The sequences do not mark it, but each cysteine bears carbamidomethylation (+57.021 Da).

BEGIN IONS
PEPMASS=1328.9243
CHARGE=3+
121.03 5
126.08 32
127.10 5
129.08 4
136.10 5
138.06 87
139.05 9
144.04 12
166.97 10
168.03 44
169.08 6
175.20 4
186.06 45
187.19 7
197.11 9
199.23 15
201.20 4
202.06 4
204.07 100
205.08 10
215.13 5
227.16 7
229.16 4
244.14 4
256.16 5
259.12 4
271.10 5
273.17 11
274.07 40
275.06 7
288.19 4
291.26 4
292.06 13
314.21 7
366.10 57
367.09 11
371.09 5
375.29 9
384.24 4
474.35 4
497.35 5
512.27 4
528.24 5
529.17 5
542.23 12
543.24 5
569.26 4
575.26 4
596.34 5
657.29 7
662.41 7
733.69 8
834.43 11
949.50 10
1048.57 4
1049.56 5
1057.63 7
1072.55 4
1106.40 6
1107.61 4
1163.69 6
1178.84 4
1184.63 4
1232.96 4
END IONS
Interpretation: none found

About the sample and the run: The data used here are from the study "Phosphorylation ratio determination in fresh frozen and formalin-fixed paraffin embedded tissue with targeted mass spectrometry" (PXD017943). The sample under study is from Homo sapiens. Recorded for this sample: material: fresh frozen brain tissue; clinical group: normal brain. Mass spectrometer used: Orbitrap Fusion Lumos. Low-resolution MS/MS; allow 0.5 m/z on fragment masses.